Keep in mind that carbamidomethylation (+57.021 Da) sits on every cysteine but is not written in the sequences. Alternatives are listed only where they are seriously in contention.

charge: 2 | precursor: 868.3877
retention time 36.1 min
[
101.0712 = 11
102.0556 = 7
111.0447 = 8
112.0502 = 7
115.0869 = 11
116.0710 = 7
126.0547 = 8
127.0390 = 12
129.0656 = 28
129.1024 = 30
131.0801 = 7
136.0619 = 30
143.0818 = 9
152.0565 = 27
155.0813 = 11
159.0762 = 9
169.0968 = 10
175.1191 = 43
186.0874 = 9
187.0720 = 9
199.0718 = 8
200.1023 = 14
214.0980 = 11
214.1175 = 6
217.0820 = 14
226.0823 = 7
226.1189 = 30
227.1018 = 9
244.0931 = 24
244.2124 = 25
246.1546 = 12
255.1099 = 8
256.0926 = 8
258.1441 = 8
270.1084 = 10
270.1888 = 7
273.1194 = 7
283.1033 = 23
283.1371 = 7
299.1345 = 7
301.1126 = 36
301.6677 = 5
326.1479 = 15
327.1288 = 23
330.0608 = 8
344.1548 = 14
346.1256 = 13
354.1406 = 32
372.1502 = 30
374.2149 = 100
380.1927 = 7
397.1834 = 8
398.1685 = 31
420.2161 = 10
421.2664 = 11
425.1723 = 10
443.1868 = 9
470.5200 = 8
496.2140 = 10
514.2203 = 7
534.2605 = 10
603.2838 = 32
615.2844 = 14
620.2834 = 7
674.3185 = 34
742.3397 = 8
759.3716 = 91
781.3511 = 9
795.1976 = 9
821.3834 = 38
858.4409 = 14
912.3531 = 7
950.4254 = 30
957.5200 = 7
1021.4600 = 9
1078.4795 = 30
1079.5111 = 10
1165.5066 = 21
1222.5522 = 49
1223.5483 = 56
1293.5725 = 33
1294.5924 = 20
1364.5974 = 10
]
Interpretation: GAGDAAAGSGAEFAGGDGAAR, almost certain
Modified residues: none; Chemical formula: C69H106N24O29; Calculated monoisotopic mass: 1734.7558 Da; Precursor error: +2.9 ppm; Explained intensity: 55%; Protein's organism: Homo sapiens; Stretches of unproven order: G1-A2, G15-D17, G18-A19
Fragment annotation:
mz,ion
101.0712,a2
102.0556,immonium E
115.0869,int(AA-CO)
129.0656,b2
143.0818,int(AA)
159.0762,int(DA-CO)
175.1191,y1
186.0874,b3
187.0720,int(DA)
200.1023,int(AAG)
214.1175,int(AAA)
244.0931,int(AGD)
246.1546,y2
273.1194,a4
283.1033,b4-H2O
301.1126,b4
344.1548,a5
354.1406,b5-H2O
372.1502,b5
374.2149,y4
425.1723,b6-H2O
443.1868,b6
496.2140,b7-H2O
514.2203,b7
603.2838,y7
674.3185,y8
821.3834,y9
950.4254,y10
1021.4600,y11
1078.4795,y12
1165.5066,y13
1222.5522,y14
1223.5483,y14 isotope
1293.5725,y15
1364.5974,y16

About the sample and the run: The sample derives from Homo sapiens. Sample conditions: material: primary macrophages; treatment: influenza A virus infection (H3N2 Udorn); time: 6 h; extract: phosphopeptide enrichment (iron affinity); method: Q Exactive positive DDA top10 HCD, 110 min gradient. Fragmentation | HCD.